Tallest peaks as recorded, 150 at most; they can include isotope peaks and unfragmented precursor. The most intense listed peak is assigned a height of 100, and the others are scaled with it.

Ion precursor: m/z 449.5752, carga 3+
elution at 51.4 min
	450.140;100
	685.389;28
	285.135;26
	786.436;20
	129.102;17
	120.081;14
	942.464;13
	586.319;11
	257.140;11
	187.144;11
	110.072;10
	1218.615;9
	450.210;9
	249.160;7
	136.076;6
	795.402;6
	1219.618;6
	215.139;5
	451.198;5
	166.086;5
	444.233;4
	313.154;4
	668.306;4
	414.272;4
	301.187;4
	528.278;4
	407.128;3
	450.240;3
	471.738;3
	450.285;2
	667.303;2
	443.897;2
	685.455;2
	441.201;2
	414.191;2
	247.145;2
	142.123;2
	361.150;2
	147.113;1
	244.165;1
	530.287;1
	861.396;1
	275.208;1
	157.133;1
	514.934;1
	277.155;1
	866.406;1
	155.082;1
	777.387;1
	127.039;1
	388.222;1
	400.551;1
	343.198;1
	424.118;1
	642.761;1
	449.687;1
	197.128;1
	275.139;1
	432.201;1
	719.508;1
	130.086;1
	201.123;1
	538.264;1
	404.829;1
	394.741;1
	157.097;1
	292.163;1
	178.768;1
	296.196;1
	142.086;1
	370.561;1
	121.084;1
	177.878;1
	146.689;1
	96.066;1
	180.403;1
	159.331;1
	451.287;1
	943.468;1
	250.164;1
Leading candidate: KYIFKERESF
How sure: secure
Other possibilities: -
Formula: C64H95N15O17 | Theoretical neutral mass: 1345.7030 Da | Intensity explained: 18% | Cleavages seen: 7 of 9 | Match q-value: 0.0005 | Protein: Activating signal cointegrator 1 complex subunit 1 (ASCC1, Q8N9N2) | Species: Homo sapiens | Order not fixed by the main ion series: R7-S9
Assignments: 120.081 immonium F | 121.084 immonium F+i | 136.076 immonium Y | 166.086 y1 | 275.139 b2-NH3 | 292.163 b2 | 388.222 b3-NH3 | 443.897 parent-NH3³⁺ | 471.738 y7²⁺ | 528.278 y8²⁺ | 538.264 y4 | 667.303 y5 | 777.387 y6-H2O | 795.402 y6 | 942.464 y7 | 943.468 y7+i | 1218.615 y9 | 1219.618 y9+i
Likely co-fragmented peptide: ITVGDIGPK (2+), giving 147.113 y1 | 215.139 b2 | 244.165 y2 | 301.187 y3 | 414.272 y4 | 586.319 y6 | 685.389 y7 | 786.436 y8

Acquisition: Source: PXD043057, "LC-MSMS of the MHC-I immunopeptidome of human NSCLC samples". The sample is from Homo sapiens. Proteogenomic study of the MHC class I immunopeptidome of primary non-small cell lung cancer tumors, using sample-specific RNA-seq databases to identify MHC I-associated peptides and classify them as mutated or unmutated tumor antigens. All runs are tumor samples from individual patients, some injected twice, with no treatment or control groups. Sample conditions: material: lung tumor tissue; clinical group: non-small cell lung carcinoma; extract: MHC class I immunoprecipitation (W6/32), eluted peptides. These are peptides measured without any protease digest. Which instrument? orbitrap.